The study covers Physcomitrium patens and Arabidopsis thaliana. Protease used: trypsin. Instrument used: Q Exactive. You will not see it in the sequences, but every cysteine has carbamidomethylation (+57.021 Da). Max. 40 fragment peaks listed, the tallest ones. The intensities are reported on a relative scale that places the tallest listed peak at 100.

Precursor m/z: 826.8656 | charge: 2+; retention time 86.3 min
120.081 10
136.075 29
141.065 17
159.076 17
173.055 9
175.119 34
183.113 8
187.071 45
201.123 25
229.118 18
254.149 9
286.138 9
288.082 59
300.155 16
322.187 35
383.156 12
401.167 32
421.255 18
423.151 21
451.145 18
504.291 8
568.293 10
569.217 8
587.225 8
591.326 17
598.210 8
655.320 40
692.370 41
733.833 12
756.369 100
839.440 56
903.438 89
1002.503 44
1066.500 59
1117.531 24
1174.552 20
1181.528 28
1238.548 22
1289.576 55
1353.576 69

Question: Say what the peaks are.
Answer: 175.119: y1 +R; 322.187: y2 +F; 421.255: y3 +V; 568.293: y4 +M(+15.99); 655.320: y5 +S; 756.369: y6 +T; 903.438: y7 +F; 1066.500: y8 +Y; 1181.528: y9 +D; 1238.548: y10 +G; 1353.576: y11 +N(+0.98); 733.833: y12(2+) +L; 187.071: b2 +AD; 300.155: b3 +L; 587.225: b6 +N(+0.98)GD; 504.291: y4-64; 591.326: y5-64; 692.370: y6-64; 839.440: y7-64; 1002.503: y8-64; 1117.531: y9-64; 1174.552: y10-64; 1289.576: y11-64; 569.217: b6-18; 159.076: a2; 173.055: internal N(+0.98)G; 201.123: internal DL-28; 229.118: internal DL; 286.138: internal LN(+0.98)G; 288.082: internal N(+0.98)GD; 401.167: internal DLN(+0.98)G; 451.145: internal N(+0.98)GDY; 120.081: imm F; 136.075: imm Y

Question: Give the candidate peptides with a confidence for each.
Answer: ADLN(+0.98)GDYFTSM(+15.99)VFR
Chance of being right: 0.99